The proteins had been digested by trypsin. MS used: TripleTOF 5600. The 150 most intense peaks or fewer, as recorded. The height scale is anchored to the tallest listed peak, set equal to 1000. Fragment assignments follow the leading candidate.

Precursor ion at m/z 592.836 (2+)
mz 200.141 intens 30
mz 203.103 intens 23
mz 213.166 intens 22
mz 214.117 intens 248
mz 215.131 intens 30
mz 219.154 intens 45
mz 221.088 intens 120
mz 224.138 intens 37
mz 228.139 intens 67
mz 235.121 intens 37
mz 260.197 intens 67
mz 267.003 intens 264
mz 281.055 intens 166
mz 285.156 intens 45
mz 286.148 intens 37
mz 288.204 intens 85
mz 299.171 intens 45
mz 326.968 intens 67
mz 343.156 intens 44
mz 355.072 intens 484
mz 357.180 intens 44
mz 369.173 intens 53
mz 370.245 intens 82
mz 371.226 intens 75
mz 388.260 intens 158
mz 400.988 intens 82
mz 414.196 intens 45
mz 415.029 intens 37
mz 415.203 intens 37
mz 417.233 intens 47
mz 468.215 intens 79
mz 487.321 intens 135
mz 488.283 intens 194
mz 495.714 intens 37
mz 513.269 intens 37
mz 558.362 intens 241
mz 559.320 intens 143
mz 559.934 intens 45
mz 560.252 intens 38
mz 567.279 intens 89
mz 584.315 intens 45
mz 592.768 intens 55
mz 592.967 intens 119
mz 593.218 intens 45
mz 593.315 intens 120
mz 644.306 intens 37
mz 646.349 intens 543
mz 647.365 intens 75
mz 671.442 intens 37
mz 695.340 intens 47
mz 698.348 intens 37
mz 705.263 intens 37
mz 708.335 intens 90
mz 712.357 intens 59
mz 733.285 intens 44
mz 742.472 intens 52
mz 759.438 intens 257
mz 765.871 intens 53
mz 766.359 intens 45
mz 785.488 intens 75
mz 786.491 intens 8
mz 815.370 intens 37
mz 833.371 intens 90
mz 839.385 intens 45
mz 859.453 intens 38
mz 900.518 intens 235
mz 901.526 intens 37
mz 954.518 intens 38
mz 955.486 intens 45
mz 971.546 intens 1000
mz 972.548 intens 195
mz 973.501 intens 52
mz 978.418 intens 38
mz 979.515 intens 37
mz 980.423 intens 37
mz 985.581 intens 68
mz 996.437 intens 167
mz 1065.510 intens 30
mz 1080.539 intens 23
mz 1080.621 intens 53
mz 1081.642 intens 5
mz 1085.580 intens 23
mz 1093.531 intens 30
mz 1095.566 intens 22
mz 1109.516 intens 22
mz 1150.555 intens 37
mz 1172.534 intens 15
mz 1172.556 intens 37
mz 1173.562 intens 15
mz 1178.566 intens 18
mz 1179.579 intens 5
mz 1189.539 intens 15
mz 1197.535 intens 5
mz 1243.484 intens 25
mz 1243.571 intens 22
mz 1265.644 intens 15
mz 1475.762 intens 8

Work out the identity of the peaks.
b2	214.117
y2	260.197
b3	285.156
int(NLA)	299.171
y3-H2O	370.245
y3-NH3	371.226
y3	388.260
int(ADNL)	414.196
y4	487.321
y5	558.362
precursor-NH3^2+	584.315
y6	671.442
b7	698.348
y7	785.488
y7 isotope	786.491
y8	900.518
y8 isotope	901.526
y9-NH3	954.518
y9	971.546
y9 isotope	972.548

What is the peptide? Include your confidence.
1. NVADNLAVQLK (prob. 99%)

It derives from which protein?
Interleukin enhancer binding factor 3b (LOC110538289, A0A8C7RS60), residues 126 to 136 (not unique: other genes encoding it, 2).

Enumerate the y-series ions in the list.
y2, y3, y4, y5, y6, y7, y8 and y9.

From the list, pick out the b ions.
b2, b3 and b7.

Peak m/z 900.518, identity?
m/z 900.518 is assigned as y8, that is, the last 8 residues (DNLAVQLK), charge 1+.